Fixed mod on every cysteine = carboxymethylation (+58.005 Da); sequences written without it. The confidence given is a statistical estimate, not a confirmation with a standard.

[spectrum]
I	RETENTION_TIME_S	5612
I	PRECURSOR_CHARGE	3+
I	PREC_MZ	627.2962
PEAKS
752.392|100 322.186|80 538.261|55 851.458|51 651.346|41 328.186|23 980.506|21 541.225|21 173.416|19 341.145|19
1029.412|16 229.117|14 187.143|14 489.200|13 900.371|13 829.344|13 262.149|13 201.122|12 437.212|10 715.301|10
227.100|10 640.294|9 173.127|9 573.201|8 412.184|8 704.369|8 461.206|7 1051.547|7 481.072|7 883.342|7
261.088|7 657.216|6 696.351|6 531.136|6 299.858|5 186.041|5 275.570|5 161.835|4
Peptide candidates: {"IDVCPENAEVTLTDFR": 0.99}
PTMs: only the fixed ones; Formula: C80H126N20O30S; Precursor error: -0.1 ppm; Intensity explained: 84%; Cleavages seen: 12 of 15; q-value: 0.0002; Neutral mass: 1878.867 Da; Order not fixed by the main ion series: I1-D2, P5-E6, F15-R16
Ion assignments:
y6+	752.39
y2+	322.19
y4+	538.26
y7+	851.46
y5+	651.35
b3+	328.19
y8+	980.51
int(PENAE)	541.23
int(PEN)	341.15
b9+	1029.41
b2+	229.12
b4+	489.20
b8+	900.37
b7+	829.34
a2+	201.12
y3+	437.21
b6+	715.30
int(PE)	227.10
int(PENAEV)	640.29
int(PENA)	412.18
a4+	461.21
y9+	1051.55
b8-NH3+	883.34
int(VC)	261.09
y12++	696.35

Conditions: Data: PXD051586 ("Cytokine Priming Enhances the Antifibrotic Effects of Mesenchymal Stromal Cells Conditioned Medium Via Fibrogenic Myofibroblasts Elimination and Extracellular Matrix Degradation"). The sample derives from Homo sapiens. The sample: strain: adipose-derived mesenchymal stromal cells; material: conditioned medium; treatment: none (resting); extract: proteins retained on 3 kDa filter. The digestion used trypsin. The instrument in this experiment was Orbitrap Fusion.